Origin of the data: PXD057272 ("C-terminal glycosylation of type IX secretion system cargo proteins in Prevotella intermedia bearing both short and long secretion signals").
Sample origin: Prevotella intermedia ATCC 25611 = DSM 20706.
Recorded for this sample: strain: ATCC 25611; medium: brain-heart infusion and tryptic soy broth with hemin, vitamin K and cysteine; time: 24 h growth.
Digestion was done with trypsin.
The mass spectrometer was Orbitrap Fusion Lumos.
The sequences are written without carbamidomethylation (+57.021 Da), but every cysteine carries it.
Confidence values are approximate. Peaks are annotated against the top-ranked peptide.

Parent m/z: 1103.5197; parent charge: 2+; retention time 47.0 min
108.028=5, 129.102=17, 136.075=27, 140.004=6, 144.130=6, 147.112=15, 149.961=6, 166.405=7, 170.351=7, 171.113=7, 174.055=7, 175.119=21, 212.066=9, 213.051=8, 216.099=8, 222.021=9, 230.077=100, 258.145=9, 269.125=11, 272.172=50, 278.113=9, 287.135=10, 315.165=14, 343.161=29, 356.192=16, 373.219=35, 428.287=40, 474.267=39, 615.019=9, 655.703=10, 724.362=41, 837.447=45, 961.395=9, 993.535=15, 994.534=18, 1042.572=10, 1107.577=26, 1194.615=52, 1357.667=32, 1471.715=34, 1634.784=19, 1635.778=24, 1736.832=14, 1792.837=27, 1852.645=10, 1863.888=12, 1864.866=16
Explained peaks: none made
Candidate sequences: unidentified
Precursor neutral mass: 2205.025 Da